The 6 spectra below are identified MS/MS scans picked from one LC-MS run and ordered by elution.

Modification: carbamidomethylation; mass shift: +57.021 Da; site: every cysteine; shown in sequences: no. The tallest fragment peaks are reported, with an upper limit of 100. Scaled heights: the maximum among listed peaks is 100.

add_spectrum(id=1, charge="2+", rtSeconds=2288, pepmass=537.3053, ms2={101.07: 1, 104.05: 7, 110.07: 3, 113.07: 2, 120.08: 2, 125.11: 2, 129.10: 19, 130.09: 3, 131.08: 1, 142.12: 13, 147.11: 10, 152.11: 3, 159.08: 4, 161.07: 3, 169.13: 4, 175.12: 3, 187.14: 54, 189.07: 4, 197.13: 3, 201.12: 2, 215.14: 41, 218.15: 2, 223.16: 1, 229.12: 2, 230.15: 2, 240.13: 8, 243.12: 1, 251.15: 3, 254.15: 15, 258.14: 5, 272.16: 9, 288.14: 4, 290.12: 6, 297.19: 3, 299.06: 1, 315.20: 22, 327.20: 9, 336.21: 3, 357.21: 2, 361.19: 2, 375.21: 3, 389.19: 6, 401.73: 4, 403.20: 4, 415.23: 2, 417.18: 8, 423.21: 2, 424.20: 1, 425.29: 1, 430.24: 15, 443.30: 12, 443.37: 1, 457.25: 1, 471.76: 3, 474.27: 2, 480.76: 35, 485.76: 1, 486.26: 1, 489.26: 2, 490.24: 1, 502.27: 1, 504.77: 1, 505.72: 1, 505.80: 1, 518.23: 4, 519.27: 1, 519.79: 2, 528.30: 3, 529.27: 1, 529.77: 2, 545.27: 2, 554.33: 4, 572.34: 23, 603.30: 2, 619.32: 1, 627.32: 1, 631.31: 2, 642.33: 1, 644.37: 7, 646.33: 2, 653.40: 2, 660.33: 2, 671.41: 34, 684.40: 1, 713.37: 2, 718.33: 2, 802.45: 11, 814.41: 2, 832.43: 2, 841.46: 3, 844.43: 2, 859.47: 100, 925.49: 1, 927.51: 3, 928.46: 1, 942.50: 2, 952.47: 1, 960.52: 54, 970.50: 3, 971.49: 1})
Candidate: ITGMVEKPAK - high
Chemical formula: C47H84N12O14S; Theoretical neutral mass: 1072.5951 Da; Precursor mass error: +0.9 ppm; Measured neutral mass: 1072.596 Da
Peak labels: y8+ at 859.47, a2+ at 187.14, y9+ at 960.52, b2+ at 215.14, y9++ at 480.76, y6+ at 671.41, y5+ at 572.34, y3+ at 315.20, y1-H2O+ at 129.10, b3-H2O+ at 254.15, y8++ at 430.24, y4+ at 443.30, y7+ at 802.45, y1+ at 147.11, y6-H2O++ at 327.20, b3+ at 272.16, internal GMVE at 417.18, internal EK-H2O at 240.13, immonium M at 104.05, internal TGM at 290.12, internal TGMV at 389.19, internal EK at 258.14, internal GM at 189.07, y7++ at 401.73, y5-H2O+ at 554.33, internal TG at 159.08, internal GMV at 288.14, b4+ at 403.20, y1-NH3+ at 130.09, b2-H2O+ at 197.13, a4+ at 375.21, y9-H2O++ at 471.76, y8-H2O+ at 841.46, internal GM-CO at 161.07, p-H2O++ at 528.30, y6++ at 336.21, y3-H2O+ at 297.19, y2+ at 218.15, a5+ at 474.27, internal EK-CO at 230.15, y6-H2O+ at 653.40, b6+ at 631.31, y2-NH3+ at 201.12, internal VE at 229.12, internal VEK at 357.21, y4-H2O+ at 425.29, b5+ at 502.27, internal TG-CO at 131.08

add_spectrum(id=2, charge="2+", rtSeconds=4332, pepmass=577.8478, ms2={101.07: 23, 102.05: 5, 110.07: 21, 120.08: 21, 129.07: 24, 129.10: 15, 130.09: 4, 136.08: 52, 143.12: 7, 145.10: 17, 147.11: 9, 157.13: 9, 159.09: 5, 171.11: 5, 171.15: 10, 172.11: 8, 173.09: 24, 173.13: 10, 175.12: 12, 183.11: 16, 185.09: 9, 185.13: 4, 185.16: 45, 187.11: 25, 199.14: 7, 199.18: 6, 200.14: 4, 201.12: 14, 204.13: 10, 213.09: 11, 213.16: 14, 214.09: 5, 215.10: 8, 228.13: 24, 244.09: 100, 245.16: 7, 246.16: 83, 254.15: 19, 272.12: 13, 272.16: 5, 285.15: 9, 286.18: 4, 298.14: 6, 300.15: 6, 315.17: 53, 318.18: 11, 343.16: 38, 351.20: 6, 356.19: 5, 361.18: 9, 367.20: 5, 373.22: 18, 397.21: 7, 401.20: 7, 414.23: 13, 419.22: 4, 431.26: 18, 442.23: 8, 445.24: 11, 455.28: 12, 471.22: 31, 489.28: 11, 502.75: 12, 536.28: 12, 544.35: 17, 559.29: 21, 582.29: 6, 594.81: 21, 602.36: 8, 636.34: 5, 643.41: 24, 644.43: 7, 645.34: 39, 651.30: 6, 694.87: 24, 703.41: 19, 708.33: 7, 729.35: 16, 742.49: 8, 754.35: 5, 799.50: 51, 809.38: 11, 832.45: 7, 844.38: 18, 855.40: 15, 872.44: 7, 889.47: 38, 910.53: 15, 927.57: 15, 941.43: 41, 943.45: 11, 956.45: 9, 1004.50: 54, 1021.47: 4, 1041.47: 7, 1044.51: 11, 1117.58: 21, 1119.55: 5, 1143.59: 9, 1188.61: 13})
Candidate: AGVQGVVILNGK - high
Chemical formula: C51H91N15O15; Theoretical neutral mass: 1153.6819 Da; Precursor mass error: -0.7 ppm; Measured neutral mass: 1153.681 Da
Peak labels: y8+ at 799.50, y2-NH3+ at 187.11, b2+ at 129.07, b3+ at 228.13, y6+ at 643.41, a2+ at 101.07, y4+ at 431.26, y5+ at 544.35, y9-NH3+ at 910.53, y9+ at 927.57, y1-H2O+ at 129.10, y4-NH3+ at 414.23, y3+ at 318.18, y2+ at 204.13, y1+ at 147.11, y7+ at 742.49, b4+ at 356.19, y1-NH3+ at 130.09, a3+ at 200.14
Another precursor seems to contribute: NPVRPQFTDHYFTGDYPTR [z=4] - y1+ at 175.12, y3+ at 373.22, y4+ at 536.28, y6+ at 708.33, y7+ at 809.38, y8+ at 956.45

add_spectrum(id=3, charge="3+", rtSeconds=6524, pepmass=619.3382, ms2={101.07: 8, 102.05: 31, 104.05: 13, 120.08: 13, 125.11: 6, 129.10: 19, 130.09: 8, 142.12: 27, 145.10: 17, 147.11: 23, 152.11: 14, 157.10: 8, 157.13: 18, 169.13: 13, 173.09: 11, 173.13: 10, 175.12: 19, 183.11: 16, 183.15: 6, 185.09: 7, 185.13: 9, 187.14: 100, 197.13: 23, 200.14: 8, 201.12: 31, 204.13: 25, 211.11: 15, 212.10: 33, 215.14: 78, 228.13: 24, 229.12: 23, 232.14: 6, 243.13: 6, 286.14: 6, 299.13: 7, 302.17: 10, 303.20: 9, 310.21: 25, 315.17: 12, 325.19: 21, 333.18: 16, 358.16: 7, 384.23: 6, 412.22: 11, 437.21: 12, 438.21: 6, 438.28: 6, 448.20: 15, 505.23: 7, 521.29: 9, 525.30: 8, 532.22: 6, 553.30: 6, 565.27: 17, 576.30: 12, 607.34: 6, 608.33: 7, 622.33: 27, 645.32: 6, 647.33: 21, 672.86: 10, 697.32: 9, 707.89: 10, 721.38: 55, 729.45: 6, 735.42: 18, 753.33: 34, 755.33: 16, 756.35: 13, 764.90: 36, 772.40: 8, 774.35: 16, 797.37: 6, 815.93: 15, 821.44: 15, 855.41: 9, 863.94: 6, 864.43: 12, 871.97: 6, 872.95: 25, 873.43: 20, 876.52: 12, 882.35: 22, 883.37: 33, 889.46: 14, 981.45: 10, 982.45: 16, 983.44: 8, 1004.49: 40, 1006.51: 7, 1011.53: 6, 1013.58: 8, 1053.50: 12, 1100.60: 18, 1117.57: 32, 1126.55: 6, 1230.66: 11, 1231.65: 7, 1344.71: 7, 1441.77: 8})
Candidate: LTISPNLLDELAKDEGK - high
Chemical formula: C81H138N20O29; Theoretical neutral mass: 1854.9939 Da; Precursor mass error: -0.6 ppm; Measured neutral mass: 1854.993 Da
Peak labels: a2+ at 187.14, b2+ at 215.14, y13++ at 721.38, y9+ at 1004.49, y14++ at 764.90, y10+ at 1117.57, immonium E at 102.05, y2+ at 204.13, b3-H2O+ at 310.21, b2-H2O+ at 197.13, y1+ at 147.11, internal PNL at 325.19, y6+ at 647.33, y1-H2O+ at 129.10, y3+ at 333.18, y4+ at 448.20, y15++ at 821.44, y8+ at 889.46, y5+ at 576.30, y3-H2O+ at 315.17, internal ISPN at 412.22, y11+ at 1230.66, internal TIS at 302.17, y12++ at 672.86, y1-NH3+ at 130.09, y12+ at 1344.71, internal SPN at 299.13, internal LDE at 358.16, b6-H2O+ at 608.33, internal PNLLD at 553.30
Another precursor seems to contribute: TAETELEVVEGMQFDR [z=3] - b2+ at 173.09, y1+ at 175.12, y3+ at 437.21, b5+ at 532.22, y4+ at 565.27, y6+ at 753.33, b7+ at 774.35, y8+ at 981.45

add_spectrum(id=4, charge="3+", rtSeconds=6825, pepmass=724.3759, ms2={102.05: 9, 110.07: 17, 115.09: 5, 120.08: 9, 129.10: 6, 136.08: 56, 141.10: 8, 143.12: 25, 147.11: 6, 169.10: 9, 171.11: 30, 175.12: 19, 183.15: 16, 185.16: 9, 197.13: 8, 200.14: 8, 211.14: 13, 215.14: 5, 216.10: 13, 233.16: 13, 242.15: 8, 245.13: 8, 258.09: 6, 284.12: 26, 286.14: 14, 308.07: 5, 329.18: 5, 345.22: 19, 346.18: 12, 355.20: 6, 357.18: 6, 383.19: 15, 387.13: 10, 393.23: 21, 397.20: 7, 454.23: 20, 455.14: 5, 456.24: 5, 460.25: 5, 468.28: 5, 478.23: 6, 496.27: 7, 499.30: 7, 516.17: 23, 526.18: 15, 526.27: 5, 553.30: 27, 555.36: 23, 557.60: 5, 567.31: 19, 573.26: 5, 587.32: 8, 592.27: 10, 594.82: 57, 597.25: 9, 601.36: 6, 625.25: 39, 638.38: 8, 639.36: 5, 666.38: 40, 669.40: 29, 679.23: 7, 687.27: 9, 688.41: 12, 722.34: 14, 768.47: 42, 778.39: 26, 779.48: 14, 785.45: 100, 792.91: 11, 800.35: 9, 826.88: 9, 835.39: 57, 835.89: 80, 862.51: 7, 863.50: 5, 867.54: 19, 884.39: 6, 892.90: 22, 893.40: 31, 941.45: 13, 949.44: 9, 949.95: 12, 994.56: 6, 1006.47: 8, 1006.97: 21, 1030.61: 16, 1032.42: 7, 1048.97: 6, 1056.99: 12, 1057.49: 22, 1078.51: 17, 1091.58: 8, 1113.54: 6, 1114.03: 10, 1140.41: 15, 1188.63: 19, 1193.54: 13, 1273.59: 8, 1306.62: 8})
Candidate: GIAPFTPLSCDNLPSNGAVLK - fairly high
Chemical formula: C96H155N25O30S; Theoretical neutral mass: 2170.1092 Da; Precursor mass error: -1.6 ppm; Measured neutral mass: 2170.106 Da
Peak labels: y8+ at 785.45, b2+ at 171.11, a2+ at 143.12, y8++ at 393.23, y7+ at 688.41, y15++ at 792.91, immonium F at 120.08, b3+ at 242.15, b12+ at 1273.59, b6+ at 587.32, y1+ at 147.11, y1-H2O+ at 129.10, y10-H2O+ at 994.56, y6+ at 601.36
Another precursor seems to contribute: LPADVAVITNIDPEHLDHYGNFDAVR [z=4] - y1+ at 175.12, b2+ at 211.14, y3+ at 345.22, b4+ at 397.20, y4+ at 460.25, b5+ at 496.27, b6+ at 567.31, b7+ at 666.38, y7+ at 778.39, y8+ at 941.45, y9+ at 1078.51, y10+ at 1193.54, y11+ at 1306.62

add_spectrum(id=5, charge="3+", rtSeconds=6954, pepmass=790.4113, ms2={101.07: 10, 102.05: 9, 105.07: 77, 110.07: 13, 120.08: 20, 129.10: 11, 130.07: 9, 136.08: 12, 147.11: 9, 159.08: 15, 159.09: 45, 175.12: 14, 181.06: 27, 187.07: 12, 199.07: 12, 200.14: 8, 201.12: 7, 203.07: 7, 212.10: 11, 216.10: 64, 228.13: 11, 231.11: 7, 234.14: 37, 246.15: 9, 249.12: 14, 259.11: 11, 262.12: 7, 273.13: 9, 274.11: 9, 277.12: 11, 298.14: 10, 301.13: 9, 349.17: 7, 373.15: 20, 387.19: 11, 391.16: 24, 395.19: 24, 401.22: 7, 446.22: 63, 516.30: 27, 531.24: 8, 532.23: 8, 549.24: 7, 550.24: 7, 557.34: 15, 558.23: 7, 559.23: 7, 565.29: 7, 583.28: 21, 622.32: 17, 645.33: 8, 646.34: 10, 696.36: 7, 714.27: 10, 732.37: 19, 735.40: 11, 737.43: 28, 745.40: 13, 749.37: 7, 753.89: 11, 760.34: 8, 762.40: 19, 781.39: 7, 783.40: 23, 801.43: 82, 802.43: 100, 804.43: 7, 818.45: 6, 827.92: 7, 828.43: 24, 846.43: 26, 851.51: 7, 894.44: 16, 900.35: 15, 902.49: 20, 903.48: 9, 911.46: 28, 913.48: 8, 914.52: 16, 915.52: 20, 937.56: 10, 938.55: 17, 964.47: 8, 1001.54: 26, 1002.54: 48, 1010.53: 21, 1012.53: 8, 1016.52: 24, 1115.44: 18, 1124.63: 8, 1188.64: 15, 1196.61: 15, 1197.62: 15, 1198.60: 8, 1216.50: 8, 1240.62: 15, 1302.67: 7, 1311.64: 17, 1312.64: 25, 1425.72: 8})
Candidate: VSAIQM[+15.9949]VTPPAELNLGSEPMLR - high
Chemical formula: C102H173N27O33S2; Theoretical neutral mass: 2368.2131 Da; Precursor mass error: -0.4 ppm; Measured neutral mass: 2368.212 Da
Peak labels: y4+ at 516.30, b8+ at 846.43, y12-NH3+ at 1312.64, y7++ at 395.19, y9+ at 1016.52, b8-H2O+ at 828.43, y8+ at 902.49, y14++ at 762.40, y6+ at 732.37, b12+ at 1240.62, y1+ at 175.12, b7+ at 745.40, y14-NH3++ at 753.89, b6+ at 646.34, immonium Q at 101.07, immonium E at 102.05, y5+ at 645.33
Another precursor seems to contribute: SQGEFDHGAGELSDAASALDWVQSLHPDSK [z=4] - y1+ at 147.11, b2+ at 216.10, y2+ at 234.14, y3+ at 349.17, y4+ at 446.22, y5+ at 583.28, y6+ at 696.36, y8+ at 911.46, y9+ at 1010.53, b11+ at 1115.44, y10+ at 1196.61, y11+ at 1311.64

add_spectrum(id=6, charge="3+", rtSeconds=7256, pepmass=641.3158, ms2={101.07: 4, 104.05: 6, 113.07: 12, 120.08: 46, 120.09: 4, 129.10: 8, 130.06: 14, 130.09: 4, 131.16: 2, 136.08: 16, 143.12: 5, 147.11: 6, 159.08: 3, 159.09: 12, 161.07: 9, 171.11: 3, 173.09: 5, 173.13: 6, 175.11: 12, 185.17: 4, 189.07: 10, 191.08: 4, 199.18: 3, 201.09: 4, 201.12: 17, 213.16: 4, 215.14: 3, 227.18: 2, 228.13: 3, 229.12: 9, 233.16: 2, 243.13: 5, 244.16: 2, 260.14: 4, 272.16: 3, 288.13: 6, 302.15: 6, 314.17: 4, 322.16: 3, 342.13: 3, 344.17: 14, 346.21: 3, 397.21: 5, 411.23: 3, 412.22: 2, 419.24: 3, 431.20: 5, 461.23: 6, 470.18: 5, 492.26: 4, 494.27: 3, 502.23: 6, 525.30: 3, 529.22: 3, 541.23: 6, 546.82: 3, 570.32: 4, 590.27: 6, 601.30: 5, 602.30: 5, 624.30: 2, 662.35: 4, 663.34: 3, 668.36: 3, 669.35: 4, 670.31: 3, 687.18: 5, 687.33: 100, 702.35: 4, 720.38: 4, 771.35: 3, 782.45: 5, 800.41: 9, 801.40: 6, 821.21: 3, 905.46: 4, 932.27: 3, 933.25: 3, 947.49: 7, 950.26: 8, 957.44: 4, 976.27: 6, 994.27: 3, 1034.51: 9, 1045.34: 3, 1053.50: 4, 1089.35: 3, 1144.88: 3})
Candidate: GMLEAVTWSFIPEDQAK - high
Chemical formula: C87H132N20O27S; Theoretical neutral mass: 1920.9292 Da; Precursor mass error: -1.9 ppm; Measured neutral mass: 1920.926 Da
Peak labels: y6+ at 687.33, immonium F at 120.08, y2-NH3+ at 201.12, y6++ at 344.17, immonium W at 159.09, b2+ at 189.07, y9+ at 1034.51, a2+ at 161.07, y7+ at 800.41, y1-H2O+ at 129.10, y8+ at 947.49, y5+ at 590.27, internal PEDQA at 541.23, immonium M at 104.05, internal TW at 288.13, y4+ at 461.23, b3+ at 302.15, y1+ at 147.11, b5+ at 502.23, internal LE at 243.13, b4+ at 431.20, b6+ at 601.30, internal EA-CO at 173.09, internal AV-CO at 143.12, internal LEA at 314.17, y1-NH3+ at 130.09, b9-H2O+ at 957.44, b7+ at 702.35, internal EA at 201.09, immonium Q at 101.07, internal TW-CO at 260.14, internal PED at 342.13, internal LE-CO at 215.14, internal AV at 171.11, y3+ at 346.21, internal AVT at 272.16

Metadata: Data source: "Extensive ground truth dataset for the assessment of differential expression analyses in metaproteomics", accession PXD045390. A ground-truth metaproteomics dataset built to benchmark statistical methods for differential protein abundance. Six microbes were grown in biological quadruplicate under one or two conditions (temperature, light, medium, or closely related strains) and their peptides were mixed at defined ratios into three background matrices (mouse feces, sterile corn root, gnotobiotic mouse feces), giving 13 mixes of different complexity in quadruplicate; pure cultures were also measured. The protein sample was treated with trypsin for digestion. Instrument and fragmentation method: Orbitrap Exploris 480, HCD.